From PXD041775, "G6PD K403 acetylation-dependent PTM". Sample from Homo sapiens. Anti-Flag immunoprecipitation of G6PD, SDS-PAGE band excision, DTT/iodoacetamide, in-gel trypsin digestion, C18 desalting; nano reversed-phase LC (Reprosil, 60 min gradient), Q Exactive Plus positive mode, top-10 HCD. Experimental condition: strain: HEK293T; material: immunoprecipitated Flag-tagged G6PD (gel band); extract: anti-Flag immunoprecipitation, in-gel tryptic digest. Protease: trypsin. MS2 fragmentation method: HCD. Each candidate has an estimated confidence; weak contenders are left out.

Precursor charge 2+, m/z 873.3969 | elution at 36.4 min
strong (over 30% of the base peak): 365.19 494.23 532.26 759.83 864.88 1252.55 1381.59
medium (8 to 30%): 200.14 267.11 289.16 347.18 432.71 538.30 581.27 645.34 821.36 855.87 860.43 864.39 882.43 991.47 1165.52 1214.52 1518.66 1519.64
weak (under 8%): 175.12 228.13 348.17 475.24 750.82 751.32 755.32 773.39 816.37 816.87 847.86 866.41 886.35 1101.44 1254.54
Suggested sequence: NIHESC[+71.0371]MSQIGWNR
Estimated confidence: 90%
Modified residues: propionamide on C6 | Molecular formula: C72H112N24O23S2 | Theoretical neutral mass: 1744.7774 Da | Precursor mass error: +1.1 ppm | Intensity explained: 85% | Protein: Glucose-6-phosphate 1-dehydrogenase (G6PD, P11413) | Protein positions: 153-166 | Neutral mass: 1744.779 Da | Order not fixed by the main ion series: S8-Q9
Assigned peaks: y1 (175.12) | y2 (289.16) | y3 (475.24) | y4 (532.26) | y5 (645.34) | y7 (860.43) | y8 (991.47) | y9 (1165.52) | y10 (1252.55) | y11 (1381.59) | y12 (1518.66) | y12++ (759.83) | y13++ (816.37) | b2 (228.13) | b3 (365.19) | b4 (494.23) | b5 (581.27) | b6 (755.32) | b7 (886.35) | b9 (1101.44) | b10 (1214.52) | y12-H2O++ (750.82) | y12-NH3++ (751.32) | b3-H2O (347.18) | b3-NH3 (348.17) | a2 (200.14) | precursor-H2O++ (864.39) | precursor-NH3++ (864.88) | internal HE (267.11) | y13++ 13C (816.87)